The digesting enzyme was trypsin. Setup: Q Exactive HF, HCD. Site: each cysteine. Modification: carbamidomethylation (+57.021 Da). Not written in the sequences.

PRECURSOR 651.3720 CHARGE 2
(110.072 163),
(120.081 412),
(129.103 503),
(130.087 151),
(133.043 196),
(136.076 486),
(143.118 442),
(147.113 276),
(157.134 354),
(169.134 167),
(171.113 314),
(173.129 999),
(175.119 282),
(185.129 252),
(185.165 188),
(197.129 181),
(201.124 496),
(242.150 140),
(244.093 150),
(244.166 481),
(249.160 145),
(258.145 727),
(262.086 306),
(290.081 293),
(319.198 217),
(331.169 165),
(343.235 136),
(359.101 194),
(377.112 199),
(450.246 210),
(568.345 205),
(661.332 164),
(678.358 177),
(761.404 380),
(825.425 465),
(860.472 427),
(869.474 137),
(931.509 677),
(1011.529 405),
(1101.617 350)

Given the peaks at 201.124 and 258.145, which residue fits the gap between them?
The step is 57.021; glycine (G) has residue mass 57.021 and matches it.

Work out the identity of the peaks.
  173.13 a2+
  258.15 b3+
  931.51 y9+
  129.10 y1-H2O+
  201.12 b2+
  860.47 y8+
  761.40 y7+
  1101.62 y11+
  147.11 y1+
  319.20 y3+
  130.09 y1-NH3+
  242.15 int GLA

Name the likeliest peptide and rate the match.
  SLGLAVEDVVTAK - very high, 99%